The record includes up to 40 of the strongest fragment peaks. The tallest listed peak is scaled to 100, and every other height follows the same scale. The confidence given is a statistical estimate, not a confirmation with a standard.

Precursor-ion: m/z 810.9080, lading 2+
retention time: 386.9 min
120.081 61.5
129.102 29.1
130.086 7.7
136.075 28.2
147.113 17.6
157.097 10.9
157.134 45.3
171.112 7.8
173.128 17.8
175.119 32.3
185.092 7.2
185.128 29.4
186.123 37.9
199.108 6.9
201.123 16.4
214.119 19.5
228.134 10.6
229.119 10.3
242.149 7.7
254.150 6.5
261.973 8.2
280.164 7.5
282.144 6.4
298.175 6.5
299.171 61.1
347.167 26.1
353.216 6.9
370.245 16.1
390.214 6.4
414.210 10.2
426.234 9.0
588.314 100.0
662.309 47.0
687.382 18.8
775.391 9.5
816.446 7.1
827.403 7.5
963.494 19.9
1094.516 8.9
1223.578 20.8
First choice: ALNVEMFEVPTGWK
Chance of being right: 0.99
Modifications: none
Elemental formula: C75H113N17O21S
Theoretical neutral mass: 1619.8018 Da
Matched intensity: 68%
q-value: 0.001
Observed mass: 1619.801 Da
Order taken from the database: E5-M6, F7-E8, P10-T11, G12-W13
Peak labels:
* 120.081 = Imm-F
* 129.102 = y(1)-H2O
* 130.086 = y(1)-NH3
* 147.113 = y(1)
* 157.134 = a(2)
* 171.112 = internal PT-CO
* 185.128 = b(2)
* 186.123 = internal NV-CO
* 199.108 = internal PT
* 201.123 = internal VE-CO
* 214.119 = internal NV
* 228.134 = internal LN
* 229.119 = internal VE
* 280.164 = internal VPT-H2O
* 282.144 = b(3)-NH3
* 298.175 = internal VPT
* 299.171 = b(3)
* 390.214 = y(3)
* 588.314 = y(5)
* 687.382 = y(6)
* 775.391 = y(13)++
* 963.494 = y(8)
* 1223.578 = y(10)

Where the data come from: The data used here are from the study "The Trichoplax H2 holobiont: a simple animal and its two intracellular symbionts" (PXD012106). Source species: Trichoplax sp. H2. Recorded for this sample: material: whole animals. Proteins were subjected to digestion with trypsin. The spectra come from Q Exactive, and fragmentation was by HCD.